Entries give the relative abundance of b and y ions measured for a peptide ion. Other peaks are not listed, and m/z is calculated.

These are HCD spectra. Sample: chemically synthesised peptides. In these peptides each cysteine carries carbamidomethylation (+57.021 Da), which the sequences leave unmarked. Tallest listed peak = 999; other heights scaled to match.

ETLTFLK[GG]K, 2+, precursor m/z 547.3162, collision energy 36
(147.1128,130) y1
(231.0975,220) b2
(375.7291,10) y5++
(389.2507,999) y2
(445.2293,20) b4
(502.3347,649) y3
(649.4032,669) y4
(750.4509,709) y5
(863.5349,220) y6
(964.5826,20) y7

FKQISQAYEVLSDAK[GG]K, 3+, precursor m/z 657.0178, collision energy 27
(147.1128,40) y1
(276.1707,80) b2
(331.6770,10) y5++
(388.2191,80) y6++
(389.2507,70) y2
(402.2242,40) b7++
(404.2292,40) b3
(437.7533,40) y7++
(460.2878,140) y3
(483.7558,60) b8++
(517.3133,90) b4
(548.2771,230) b9++
(575.3148,240) y4
(583.8062,100) y9++
(597.8113,70) b10++
(604.3453,30) b5
(619.3248,20) y10++
(662.3468,999) y5
(726.8701,20) y12++
(732.4039,140) b6
(755.3828,40) b13++
(775.4308,729) y6
(803.4410,180) b7
(847.4414,40) y14++
(874.4993,280) y7
(911.9703,20) b15++
(966.5043,90) b8
(1003.5419,160) y8
(1095.5470,350) b9
(1166.6052,60) y9
(1194.6154,210) b10
(1237.6423,30) y10

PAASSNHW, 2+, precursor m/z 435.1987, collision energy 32
(169.0972,949) b2
(205.0972,160) y1
(240.1343,260) b3
(327.1663,80) b4
(333.1537,90) b7++
(342.1561,819) y2
(414.1983,30) b5
(456.1990,150) y3
(528.2413,170) b6
(543.2310,140) y4
(630.2631,390) y5
(665.3002,120) b7
(701.3002,819) y6
(772.3373,999) y7

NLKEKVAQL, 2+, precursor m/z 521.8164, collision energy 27
(132.1019,80) y1
(228.1343,360) b2
(260.1605,160) y2
(331.1976,80) y3
(356.2292,40) b3
(392.2398,40) b7++
(408.2529,390) y7++
(430.2660,20) y4
(456.2691,210) b8++
(464.7949,270) y8++
(485.2718,100) b4
(558.3610,120) y5
(613.3668,60) b5
(687.4036,529) y6
(712.4352,170) b6
(783.4723,240) b7
(815.4985,999) y7
(911.5309,50) b8
(928.5826,20) y8

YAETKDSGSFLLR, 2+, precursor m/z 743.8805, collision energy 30
(175.1190,200) y1
(235.1077,470) b2
(288.2030,30) y2
(364.1503,200) b3
(465.1980,140) b4
(511.7851,160) y9++
(548.3555,30) y4
(562.3090,350) y10++
(593.2930,40) b5
(626.8303,280) y11++
(635.3875,30) y5
(662.3488,320) y12++
(692.4090,140) y6
(708.3199,100) b6
(779.4410,440) y7
(894.4680,999) y8
(1022.5629,320) y9
(1123.6106,320) y10
(1252.6532,170) y11

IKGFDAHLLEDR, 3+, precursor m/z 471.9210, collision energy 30
(175.1190,270) y1
(242.1863,70) b2
(290.1459,150) y2
(385.2032,70) b7++
(391.7114,200) y6++
(419.1885,120) y3
(427.2299,200) y7++
(484.7434,120) y8++
(532.2725,390) y4
(558.2776,70) y9++
(561.3031,100) b5
(586.7884,999) y10++
(645.3566,519) y5
(650.8359,509) y11++
(769.3992,70) b7
(782.4155,220) y6
(853.4526,80) y7
(968.4796,80) y8
(1172.5695,20) y10

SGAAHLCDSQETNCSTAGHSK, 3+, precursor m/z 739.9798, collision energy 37
(145.0608,240) b2
(147.1128,60) y1
(216.0979,490) b3
(234.1448,400) y2
(349.1580,60) b7++
(371.2037,410) y3
(406.6714,310) b8++
(424.1939,719) b5
(428.2252,579) y4
(450.1874,230) b9++
(499.2623,450) y5
(514.2167,200) b10++
(537.2780,709) b6
(578.7380,180) b11++
(600.3100,539) y6
(687.3420,969) y7
(697.3086,480) b7
(812.3356,999) b8
(847.3727,729) y8
(899.3676,629) b9
(961.4156,549) y9
(1027.4261,480) b10
(1062.4633,509) y10
(1156.4688,390) b11
(1191.5059,200) y11
(1257.5165,60) b12

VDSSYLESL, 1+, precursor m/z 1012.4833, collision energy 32
(132.1019,239) y1
(215.1026,999) b2
(219.1339,859) y2
(302.1347,703) b3
(348.1765,267) y3
(389.1667,605) b4
(461.2606,155) y4
(552.2300,985) b5
(624.3239,98) y5
(665.3141,366) b6
(794.3567,239) b7

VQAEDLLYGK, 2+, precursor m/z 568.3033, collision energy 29
(147.1128,190) y1
(204.1343,100) y2
(228.1343,380) b2
(299.1714,40) b3
(367.1976,180) y3
(454.7398,30) y8++
(480.2816,70) y4
(518.7691,30) y9++
(593.3657,60) y5
(708.3926,80) y6
(837.4352,130) y7
(908.4724,999) y8
(1036.5310,50) y9